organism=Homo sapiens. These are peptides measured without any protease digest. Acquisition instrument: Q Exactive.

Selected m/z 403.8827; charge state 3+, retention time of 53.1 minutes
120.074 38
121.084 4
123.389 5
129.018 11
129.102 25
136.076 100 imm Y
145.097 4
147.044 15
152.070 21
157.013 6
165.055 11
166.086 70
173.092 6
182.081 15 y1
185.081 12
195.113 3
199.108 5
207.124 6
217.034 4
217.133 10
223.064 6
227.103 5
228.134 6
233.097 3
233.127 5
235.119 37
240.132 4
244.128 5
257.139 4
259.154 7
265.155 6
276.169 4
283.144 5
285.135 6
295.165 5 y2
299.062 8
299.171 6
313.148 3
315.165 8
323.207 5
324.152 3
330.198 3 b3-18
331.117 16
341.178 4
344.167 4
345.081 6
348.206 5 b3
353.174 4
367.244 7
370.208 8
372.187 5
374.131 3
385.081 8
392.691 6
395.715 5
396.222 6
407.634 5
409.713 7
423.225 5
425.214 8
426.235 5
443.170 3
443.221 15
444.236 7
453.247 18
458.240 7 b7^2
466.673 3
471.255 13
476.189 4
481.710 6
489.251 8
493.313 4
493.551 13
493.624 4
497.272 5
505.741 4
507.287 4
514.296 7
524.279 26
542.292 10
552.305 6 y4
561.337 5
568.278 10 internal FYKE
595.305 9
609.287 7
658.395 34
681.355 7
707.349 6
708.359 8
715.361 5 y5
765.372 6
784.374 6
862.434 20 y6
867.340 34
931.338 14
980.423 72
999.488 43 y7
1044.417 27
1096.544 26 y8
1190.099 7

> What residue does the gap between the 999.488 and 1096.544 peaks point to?
The spacing of 97.056 matches proline (P), whose residue mass is 97.053.

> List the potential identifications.
LPHFYKELY
Posterior probability: 0.99

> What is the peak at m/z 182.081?
The m/z 182.081 peak is y1, meaning the last residue (Y), charge 1+.

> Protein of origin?
Tudor domain-containing protein 7 (TDRD7, Q8NHU6), residues 257 to 265.

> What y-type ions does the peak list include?
y1, y2, y4, y5, y6, y7 and y8.